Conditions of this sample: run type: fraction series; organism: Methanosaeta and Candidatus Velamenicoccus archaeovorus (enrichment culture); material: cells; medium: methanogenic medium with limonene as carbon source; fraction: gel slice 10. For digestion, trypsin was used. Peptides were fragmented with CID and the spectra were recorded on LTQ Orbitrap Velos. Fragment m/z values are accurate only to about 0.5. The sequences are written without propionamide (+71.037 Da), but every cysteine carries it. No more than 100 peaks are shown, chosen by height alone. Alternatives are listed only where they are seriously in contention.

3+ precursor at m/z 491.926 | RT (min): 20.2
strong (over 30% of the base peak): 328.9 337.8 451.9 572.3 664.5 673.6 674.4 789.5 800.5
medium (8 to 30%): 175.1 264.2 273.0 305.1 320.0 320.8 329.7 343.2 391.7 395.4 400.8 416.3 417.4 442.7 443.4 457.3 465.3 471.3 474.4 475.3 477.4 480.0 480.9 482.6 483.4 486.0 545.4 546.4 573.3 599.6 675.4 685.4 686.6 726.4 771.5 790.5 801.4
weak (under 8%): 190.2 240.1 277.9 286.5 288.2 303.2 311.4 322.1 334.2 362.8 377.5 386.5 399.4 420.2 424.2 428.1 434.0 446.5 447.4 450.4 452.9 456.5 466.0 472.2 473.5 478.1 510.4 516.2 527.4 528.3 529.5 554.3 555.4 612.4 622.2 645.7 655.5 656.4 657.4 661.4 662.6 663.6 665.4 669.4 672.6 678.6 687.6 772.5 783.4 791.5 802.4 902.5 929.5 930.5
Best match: TGRQEIDEELRK
How sure: almost certain, 99%
Elemental formula: C60H104N20O23 | Monoisotopic mass: 1472.7583 Da | Backbone bonds with an ion: 7 of 11 | Order not fixed by the main ion series: T1-E5
Marked peaks: 303.2 [y2], 337.8 [y5^2], 343.2 [b6^2], 391.7 [b7-H2O^2], 395.4 [y6^2], 400.8 [b7^2], 416.3 [y3], 417.4 [y3 isotope], 451.9 [y7^2], 465.3 [b8^2], 486.0 [p-H2O^3], 527.4 [y4-H2O], 528.3 [y4-NH3], 545.4 [y4], 546.4 [y4 isotope], 554.3 [b5-H2O], 572.3 [b5], 573.3 [b5 isotope], 664.5 [b11^2], 674.4 [y5], 675.4 [y5 isotope], 685.4 [b6], 686.6 [b6 isotope], 789.5 [y6], 790.5 [y6 isotope], 800.5 [b7], 801.4 [b7 isotope], 902.5 [y7], 929.5 [b8], 930.5 [b8 isotope]